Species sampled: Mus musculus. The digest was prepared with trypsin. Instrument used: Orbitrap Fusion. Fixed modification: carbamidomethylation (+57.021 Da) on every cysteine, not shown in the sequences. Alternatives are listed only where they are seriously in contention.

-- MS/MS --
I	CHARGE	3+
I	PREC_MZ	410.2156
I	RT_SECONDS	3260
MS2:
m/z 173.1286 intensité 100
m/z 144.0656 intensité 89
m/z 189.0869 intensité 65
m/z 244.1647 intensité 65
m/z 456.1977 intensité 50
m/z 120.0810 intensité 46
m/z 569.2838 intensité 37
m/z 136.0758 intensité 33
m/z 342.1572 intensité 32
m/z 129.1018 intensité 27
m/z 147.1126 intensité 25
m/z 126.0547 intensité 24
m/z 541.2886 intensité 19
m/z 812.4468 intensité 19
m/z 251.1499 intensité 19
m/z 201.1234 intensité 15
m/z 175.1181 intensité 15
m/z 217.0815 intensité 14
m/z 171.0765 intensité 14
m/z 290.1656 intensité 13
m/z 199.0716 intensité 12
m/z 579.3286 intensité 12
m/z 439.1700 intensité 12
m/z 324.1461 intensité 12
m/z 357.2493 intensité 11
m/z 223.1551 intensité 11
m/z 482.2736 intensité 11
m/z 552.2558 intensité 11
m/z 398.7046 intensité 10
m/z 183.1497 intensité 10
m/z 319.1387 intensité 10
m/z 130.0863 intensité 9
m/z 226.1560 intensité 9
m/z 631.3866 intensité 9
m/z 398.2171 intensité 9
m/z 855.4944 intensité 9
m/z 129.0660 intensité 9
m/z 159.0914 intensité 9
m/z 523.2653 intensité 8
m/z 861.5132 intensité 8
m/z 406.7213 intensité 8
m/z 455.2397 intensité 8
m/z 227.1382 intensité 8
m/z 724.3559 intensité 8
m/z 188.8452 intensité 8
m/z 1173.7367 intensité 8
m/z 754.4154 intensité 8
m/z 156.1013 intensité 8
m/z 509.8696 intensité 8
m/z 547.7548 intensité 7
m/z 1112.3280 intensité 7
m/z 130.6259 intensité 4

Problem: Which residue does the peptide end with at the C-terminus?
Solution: K (lysine).

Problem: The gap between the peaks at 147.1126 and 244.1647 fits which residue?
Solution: Measured gap 97.0521 versus residue mass 97.0528: a match to proline (P).

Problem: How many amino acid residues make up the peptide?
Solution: Number of residues: 11.

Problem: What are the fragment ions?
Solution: {"120.0810": "imm. F", "129.1018": "y1-H2O+", "130.0863": "y1-NH3+", "147.1126": "y1+", "189.0869": "a2+", "199.0716": "b2-H2O+", "217.0815": "b2+", "226.1560": "y2-H2O+", "227.1382": "y2-NH3+", "244.1647": "y2+", "319.1387": "internal-NGF", "342.1572": "internal-GFH", "357.2493": "y3+", "398.2171": "internal-FHI", "406.7213": "y7++", "455.2397": "internal-GFHI", "456.1977": "internal-NGFH", "812.4468": "y7+"}

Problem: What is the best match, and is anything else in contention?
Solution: DTSLNGFHIPK
Chance of being right: 99%

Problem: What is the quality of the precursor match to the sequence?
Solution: Calculated m/z: 410.2155; error: +0.1 ppm.

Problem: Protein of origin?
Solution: Cytochrome P450 1A2 (Cyp1a2, P00186), residues 391 to 401.